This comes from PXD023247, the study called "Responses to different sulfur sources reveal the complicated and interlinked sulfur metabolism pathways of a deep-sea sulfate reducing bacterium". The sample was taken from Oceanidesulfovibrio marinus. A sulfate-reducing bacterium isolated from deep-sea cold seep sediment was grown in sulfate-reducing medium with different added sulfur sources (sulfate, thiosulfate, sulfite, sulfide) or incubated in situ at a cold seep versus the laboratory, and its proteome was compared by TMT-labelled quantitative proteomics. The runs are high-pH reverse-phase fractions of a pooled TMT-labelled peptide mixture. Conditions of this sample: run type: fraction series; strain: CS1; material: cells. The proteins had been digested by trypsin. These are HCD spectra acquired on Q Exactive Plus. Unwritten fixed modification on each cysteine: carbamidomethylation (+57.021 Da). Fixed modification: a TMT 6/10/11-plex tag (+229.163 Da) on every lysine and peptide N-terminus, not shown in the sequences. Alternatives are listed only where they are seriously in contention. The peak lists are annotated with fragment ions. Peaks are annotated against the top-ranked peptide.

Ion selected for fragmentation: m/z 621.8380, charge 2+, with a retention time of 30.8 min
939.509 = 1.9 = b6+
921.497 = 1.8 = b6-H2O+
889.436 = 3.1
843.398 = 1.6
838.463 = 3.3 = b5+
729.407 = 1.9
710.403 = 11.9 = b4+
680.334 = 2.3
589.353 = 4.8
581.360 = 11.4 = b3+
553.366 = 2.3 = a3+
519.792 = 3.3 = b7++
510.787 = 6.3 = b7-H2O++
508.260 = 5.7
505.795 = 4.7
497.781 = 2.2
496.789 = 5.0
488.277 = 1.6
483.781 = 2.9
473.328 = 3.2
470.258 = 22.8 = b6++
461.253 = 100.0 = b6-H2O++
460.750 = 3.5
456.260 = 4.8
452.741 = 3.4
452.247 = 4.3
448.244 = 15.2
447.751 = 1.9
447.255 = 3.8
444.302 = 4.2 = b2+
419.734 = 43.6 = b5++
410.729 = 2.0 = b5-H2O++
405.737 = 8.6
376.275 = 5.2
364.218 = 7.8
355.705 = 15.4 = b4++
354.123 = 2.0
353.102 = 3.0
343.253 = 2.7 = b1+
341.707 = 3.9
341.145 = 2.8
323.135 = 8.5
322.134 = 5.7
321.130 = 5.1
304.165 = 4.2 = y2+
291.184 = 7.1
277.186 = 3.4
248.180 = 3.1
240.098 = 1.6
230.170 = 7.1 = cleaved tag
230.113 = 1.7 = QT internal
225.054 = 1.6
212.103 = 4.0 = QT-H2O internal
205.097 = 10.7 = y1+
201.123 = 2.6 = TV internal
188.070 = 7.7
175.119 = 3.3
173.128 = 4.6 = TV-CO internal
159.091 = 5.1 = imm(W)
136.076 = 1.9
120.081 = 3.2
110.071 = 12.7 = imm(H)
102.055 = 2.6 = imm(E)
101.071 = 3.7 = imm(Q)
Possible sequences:
1. LTHEQTVW (0.99)
Chemical formula: C54[13C]4H88N13[15N]O16
Theoretical neutral mass: 1241.6607 Da
Precursor mass error: +0.6 ppm
Matched intensity: 64%
Bond coverage: 7 of 7
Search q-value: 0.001
Protein: MmgE/PrpD family protein (DQK91_02570, A0A6P1ZNL8)
Taxon: Oceanidesulfovibrio marinus
Precursor neutral mass: 1241.661 Da
Termini: one end was not made by the enzyme